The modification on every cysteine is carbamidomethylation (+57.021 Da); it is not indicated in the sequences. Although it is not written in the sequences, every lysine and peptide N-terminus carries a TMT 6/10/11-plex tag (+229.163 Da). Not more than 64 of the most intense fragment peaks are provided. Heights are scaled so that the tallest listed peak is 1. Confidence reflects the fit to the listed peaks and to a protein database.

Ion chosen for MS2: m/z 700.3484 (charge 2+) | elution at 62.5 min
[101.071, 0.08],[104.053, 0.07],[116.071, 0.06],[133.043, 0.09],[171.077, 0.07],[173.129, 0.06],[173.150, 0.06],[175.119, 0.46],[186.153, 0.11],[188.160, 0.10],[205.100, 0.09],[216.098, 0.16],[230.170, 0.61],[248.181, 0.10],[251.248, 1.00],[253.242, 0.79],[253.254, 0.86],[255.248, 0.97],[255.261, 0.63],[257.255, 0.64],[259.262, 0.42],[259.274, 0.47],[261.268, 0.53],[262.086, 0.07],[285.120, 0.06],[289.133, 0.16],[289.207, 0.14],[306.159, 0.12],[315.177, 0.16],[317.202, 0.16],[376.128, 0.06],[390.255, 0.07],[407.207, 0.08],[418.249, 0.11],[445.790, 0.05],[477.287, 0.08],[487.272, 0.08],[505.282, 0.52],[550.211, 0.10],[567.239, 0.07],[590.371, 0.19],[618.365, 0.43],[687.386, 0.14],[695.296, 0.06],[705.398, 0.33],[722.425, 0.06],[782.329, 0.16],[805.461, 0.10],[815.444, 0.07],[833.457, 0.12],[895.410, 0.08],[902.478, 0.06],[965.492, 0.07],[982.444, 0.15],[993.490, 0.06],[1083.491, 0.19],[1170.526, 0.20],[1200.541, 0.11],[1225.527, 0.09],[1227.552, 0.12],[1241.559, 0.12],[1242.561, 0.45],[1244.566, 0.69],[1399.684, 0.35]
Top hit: STSISQCTMR
Conf.: near certain, 99%
Next best: n/a
Chemical formula: C52[13C]4H99N16[15N]O20S2 | Monoisotopic mass: 1398.6798 Da | Mass error: +1.7 ppm | Matched intensity: 37% | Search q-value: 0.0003 | Source protein: Uncharacterized protein (MGAL_10B058600, A0A8B6F3H4) | Residues: 1187-1196 | Precursor neutral mass: 1398.682 Da
Fragment ions: 175.12 [y1+]; 306.16 [y2+]; 407.21 [y3+]; 567.24 [y4+]; 695.30 [y5+]; 782.33 [y6+]; 895.41 [y7+]; 982.44 [y8+]; 1083.49 [y9+]; 317.20 [b1+]; 418.25 [b2+]; 505.28 [b3+]; 618.37 [b4+]; 705.40 [b5+]; 833.46 [b6+]; 993.49 [b7+]; 289.13 [y2-NH3+]; 550.21 [y4-NH3+]; 487.27 [b3-H2O+]; 687.39 [b5-H2O+]; 815.44 [b6-H2O+]; 289.21 [a1+]; 390.26 [a2+]; 477.29 [a3+]; 590.37 [a4+]; 805.46 [a6+]; 965.49 [a7+]; 1399.68 [prec+]; 376.13 [internal-SQC]; 101.07 [Imm-Q]; 104.05 [Imm-M]; 133.04 [Imm-C(cam)]; 230.17 [whole tag]

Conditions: The sample under study is from Mytilus galloprovincialis. The protease used was trypsin. Acquisition was done on LTQ Orbitrap Elite.